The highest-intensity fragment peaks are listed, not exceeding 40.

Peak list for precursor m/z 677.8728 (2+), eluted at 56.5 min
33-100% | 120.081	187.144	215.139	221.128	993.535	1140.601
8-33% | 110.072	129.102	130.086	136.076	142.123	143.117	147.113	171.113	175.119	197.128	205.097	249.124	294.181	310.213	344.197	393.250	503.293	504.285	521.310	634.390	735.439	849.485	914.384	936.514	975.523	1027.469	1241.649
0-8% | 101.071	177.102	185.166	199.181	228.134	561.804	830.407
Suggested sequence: ITFGSNTIQVFK
P(correct): 0.99
Other candidates: n/a
Precursor neutral mass: 1353.731 Da
Residues whose order the peaks leave open: none
Fragment annotation: 120.081 is imm. F | 187.144 is a2 | 993.535 is y9 | 1140.601 is y10 | 215.139 is b2 | 221.128 is int(TF-28) | 129.102 is y1-18 | 197.128 is b2-18 | 294.181 is y2 | 147.113 is y1 | 936.514 is y8 | 521.310 is y4 | 849.485 is y7 | 205.097 is int(FG) | 130.086 is y1-17 | 735.439 is y6 | 1241.649 is y11 | 634.390 is y5 | 393.250 is y3 | 249.124 is int(TF) | 504.285 is y4-17 | 344.197 is b3-18 | 975.523 is y9-18 | 101.071 is imm. Q | 228.134 is int(QV) | 561.804 is y10-18^2 | 177.102 is int(FG-28)

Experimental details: Biological source: Maribacter sp. MAR_2009_72. Recorded for this sample: strain: MAR_2009_72 (DSM 29384); material: cells; medium: HaHa_100V with 0.3 g/L casamino acids; treatment: galactose; dose: 2 g/L; time: harvest at OD600 0.25. Digestion protease: trypsin. Spectra from Q Exactive HF, fragmentation method HCD.